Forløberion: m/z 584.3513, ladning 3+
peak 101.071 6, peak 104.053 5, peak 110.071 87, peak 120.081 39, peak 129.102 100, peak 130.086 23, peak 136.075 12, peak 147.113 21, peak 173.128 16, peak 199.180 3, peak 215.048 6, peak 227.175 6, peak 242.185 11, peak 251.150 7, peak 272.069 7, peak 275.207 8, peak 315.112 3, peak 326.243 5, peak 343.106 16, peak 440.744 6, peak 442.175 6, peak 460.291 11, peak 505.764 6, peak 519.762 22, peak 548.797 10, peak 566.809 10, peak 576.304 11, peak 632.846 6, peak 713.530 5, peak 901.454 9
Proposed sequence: C(pyrocam)AGAVKIFAHLIVLKK, likely
Ion assignments:
147.113 y1
275.207 y2
713.530 y6
215.048 b2
272.069 b3
343.106 b4
442.175 b5
901.454 b9
519.762 b10^2+
576.304 b11^2+
632.846 b12^2+
129.102 y1-H2O
130.086 y1-NH3
315.112 a4
199.180 internal LI-CO
227.175 internal LI
242.185 internal KI
251.150 internal HL
326.243 internal LIV
460.291 internal KIFA
110.071 imm(H)
120.081 imm(F)

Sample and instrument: The biological source of the sample is Rattus norvegicus. Protease for the digest: trypsin.